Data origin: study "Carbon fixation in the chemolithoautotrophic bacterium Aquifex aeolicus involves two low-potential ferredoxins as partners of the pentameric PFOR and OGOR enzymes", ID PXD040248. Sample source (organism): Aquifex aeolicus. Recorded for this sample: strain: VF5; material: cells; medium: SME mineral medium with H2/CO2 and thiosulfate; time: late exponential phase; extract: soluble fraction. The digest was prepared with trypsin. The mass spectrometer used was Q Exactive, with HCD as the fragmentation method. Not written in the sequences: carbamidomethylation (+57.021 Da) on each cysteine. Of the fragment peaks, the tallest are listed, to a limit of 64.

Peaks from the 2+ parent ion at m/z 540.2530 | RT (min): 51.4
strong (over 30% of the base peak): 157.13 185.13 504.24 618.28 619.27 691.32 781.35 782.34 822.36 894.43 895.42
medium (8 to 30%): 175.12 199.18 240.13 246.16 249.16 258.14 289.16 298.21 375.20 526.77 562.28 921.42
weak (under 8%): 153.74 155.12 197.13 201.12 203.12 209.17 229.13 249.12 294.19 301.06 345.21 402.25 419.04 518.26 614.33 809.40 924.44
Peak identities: 175.12 (y1), 289.16 (y2), 402.25 (y3), 562.28 (y4), 691.32 (y5), 822.36 (y6), 921.42 (y7), 258.14 (b3), 240.13 (b3-H2O)
Call: GTVMECINR (99%)
Modifications: only the fixed ones
Molecular formula: C42H74N14O15S2
Bond coverage: 7 of 8
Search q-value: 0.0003
Protein match: Pyrroline-5-carboxylate reductase (proC, O66553)
Protein positions: 249-257
Measured neutral mass: 1078.491 Da
Probably mixed in: AIIYNEEAR, charge 2, m/z 539.78; its peaks: 185.13 (b2), 246.16 (y2), 298.21 (b3), 375.20 (y3), 504.24 (y4), 618.28 (y5), 781.35 (y6), 894.43 (y7)